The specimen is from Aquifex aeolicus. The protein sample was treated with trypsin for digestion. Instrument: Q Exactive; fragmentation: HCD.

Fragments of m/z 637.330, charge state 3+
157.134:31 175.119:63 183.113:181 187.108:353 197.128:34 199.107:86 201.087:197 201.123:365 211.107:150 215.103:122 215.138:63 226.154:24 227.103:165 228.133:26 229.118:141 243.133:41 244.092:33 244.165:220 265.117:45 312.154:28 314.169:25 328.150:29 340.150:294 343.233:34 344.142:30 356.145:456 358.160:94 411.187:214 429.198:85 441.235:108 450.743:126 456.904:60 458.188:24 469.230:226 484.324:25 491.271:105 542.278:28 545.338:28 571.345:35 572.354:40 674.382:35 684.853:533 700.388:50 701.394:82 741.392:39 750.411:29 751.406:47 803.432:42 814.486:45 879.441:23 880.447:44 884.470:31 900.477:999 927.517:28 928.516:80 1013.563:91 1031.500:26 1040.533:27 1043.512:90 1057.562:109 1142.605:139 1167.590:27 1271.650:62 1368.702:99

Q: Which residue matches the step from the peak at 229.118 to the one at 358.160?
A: Gap: 129.042 | Match: glutamate (E) | Residue mass: 129.043

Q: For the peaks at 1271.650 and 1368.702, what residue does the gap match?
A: Observed 97.052, residue mass 97.053, matched to proline (P).

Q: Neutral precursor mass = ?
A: 1908.968 Da, i.e. (m/z − 1.00728) × 3.

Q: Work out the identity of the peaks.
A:
| m/z | ion |
|---|---|
| 175.119 | y1 |
| 545.338 | y4 |
| 674.382 | y5 |
| 803.432 | y6 |
| 900.477 | y7 |
| 450.743 | y7 2+ |
| 1013.563 | y8 |
| 1142.605 | y9 |
| 1271.650 | y10 |
| 1368.702 | y11 |
| 684.853 | y11 2+ |
| 741.392 | y12 2+ |
| 229.118 | b2 |
| 358.160 | b3 |
| 429.198 | b4 |
| 542.278 | b5 |
| 211.107 | b2-H2O |
| 340.150 | b3-H2O |
| 411.187 | b4-H2O |
| 201.123 | a2 |
| 199.107 | internal-PE-CO |
| 201.087 | internal-EA |
| 215.138 | internal-EI-CO |
| 227.103 | internal-PE |
| 243.133 | internal-EI |
| 314.169 | internal-EAI |
| 356.145 | internal-PEE |
| 469.230 | internal-IPEE |

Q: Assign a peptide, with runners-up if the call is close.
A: EVEAIPEEIPEEEIKR (confidence 0.99)
Probable co-eluting peptide: DVENLEVEVPK [z=2] - b2 215.103, y2 244.165, y3 343.233, b3 344.142, b4 458.188, y5 571.345, y6 700.388, y8 927.517